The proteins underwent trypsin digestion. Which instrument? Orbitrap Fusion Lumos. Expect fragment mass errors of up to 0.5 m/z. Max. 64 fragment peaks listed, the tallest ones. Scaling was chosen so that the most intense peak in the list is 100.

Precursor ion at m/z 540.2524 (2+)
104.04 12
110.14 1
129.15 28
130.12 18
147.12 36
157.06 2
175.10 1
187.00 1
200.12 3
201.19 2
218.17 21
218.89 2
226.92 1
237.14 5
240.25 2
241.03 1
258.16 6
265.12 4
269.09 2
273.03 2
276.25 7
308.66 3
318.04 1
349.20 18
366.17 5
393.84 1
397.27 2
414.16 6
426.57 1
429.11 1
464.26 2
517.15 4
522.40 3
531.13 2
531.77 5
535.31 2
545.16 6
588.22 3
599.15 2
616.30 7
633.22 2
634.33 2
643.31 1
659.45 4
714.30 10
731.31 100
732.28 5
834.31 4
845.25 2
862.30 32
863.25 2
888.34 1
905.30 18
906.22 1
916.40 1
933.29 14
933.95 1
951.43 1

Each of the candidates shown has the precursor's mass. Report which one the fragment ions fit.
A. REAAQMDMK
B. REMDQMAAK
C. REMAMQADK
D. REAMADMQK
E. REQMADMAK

Answer E: REQMADMAK. Count of matched b and y ions: 3 for A, 6 for B, 3 for C, 3 for D and 15 for E.

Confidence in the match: 0.99
Fragment ions: 104.04 [imm. M], 129.15 [a(1) or y(1)-H2O], 147.12 [y(1)], 200.12 [y(2)-H2O], 218.17 [y(2)], 258.16 [a(2)], 308.66 [b(5)++], 349.20 [y(3)], 366.17 [b(6)++], 397.27 [b(3)-NH3], 414.16 [b(3)], 517.15 [y(5)-H2O], 545.16 [b(4)], 588.22 [a(5)], 616.30 [b(5)], 714.30 [b(6)-NH3], 731.31 [b(6)], 732.28 [b(6) isotope], 834.31 [a(7)], 862.30 [b(7)], 863.25 [b(7) isotope], 905.30 [y(8)-H2O or a(8)], 933.29 [b(8)]